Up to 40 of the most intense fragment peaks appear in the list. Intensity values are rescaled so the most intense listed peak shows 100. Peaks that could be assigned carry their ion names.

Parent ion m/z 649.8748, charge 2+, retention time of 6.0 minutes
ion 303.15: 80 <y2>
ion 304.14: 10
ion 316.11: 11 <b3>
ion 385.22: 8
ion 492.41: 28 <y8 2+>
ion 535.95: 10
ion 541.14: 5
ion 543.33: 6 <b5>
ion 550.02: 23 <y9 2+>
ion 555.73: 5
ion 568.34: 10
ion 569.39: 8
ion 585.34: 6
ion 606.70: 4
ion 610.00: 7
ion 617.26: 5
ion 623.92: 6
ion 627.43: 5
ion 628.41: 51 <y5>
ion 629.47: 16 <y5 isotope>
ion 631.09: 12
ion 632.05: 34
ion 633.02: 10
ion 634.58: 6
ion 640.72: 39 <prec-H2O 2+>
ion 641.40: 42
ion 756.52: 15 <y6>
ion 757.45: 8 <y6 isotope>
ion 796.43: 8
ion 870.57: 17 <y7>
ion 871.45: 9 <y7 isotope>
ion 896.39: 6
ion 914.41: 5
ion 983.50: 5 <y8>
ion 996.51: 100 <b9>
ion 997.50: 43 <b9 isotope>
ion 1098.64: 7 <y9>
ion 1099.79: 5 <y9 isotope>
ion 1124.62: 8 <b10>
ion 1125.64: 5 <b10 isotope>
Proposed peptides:
1) SIDLNKPIDKR [0.99]
PTMs: none; Error: -0.3 ppm; Intensity explained: 69%; Cleavages seen: 7 of 10; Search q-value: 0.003; Species: Mus musculus; Observed mass: 1297.735 Da; Order not shown by the fragments: S1-I2, P7-D9

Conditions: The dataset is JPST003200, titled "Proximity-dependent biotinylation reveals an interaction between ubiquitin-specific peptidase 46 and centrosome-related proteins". The sample comes from Mus musculus. Streptavidin pull-down of biotinylated proteins, SDS-PAGE cut into 15 slices per lane, in-gel trypsin digestion; nanoLC C18 with LTQ-Orbitrap Velos Pro, top-12 data-dependent ion-trap CID, Mascot search. The sample: strain: Neuro2a; material: cells; treatment: biotin; extract: streptavidin pull-down, SDS-PAGE gel slice, in-gel trypsin digest; method: nanoLC C18, LTQ-Orbitrap Velos Pro, data-dependent CID. Cleavage enzyme: trypsin. MS2 resolution: low (0.5 m/z tolerance).